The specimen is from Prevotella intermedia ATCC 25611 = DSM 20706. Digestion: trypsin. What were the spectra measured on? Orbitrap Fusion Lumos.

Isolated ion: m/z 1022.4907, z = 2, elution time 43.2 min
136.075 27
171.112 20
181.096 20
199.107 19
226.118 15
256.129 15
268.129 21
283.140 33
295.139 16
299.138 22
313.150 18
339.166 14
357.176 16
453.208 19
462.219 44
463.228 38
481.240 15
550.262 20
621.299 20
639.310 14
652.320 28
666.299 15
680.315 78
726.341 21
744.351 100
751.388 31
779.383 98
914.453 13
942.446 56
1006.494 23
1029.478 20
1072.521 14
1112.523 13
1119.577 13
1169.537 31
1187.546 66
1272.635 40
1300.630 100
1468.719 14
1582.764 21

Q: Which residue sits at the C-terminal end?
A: S (serine).

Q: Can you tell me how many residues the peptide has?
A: It has 21 residues.

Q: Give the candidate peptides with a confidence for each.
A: IDAGWHVYSTGLPAGGPTSAS
Reliability: 99%
Runners-up: none close

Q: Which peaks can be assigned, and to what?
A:
136.075,imm(Y)
171.112,int. GL
181.096,int. PT-H2O
199.107,int. PT
226.118,int. PAG
256.129,int. GPT
283.140,int. PAGG
313.150,int. GGPT
339.166,b4-H2O+
357.176,b4+
462.219,y5+
481.240,int. PAGGPT
652.320,a6+
680.315,b6+
726.341,y9-H2O+
744.351,y9+
751.388,a7+
779.383,b7+
914.453,y11+
942.446,b8+
1029.478,b9+
1112.523,b10-H2O+
1169.537,b11-H2O+
1187.546,b11+
1272.635,a12+
1300.630,b12+
1468.719,b14+
1582.764,b16+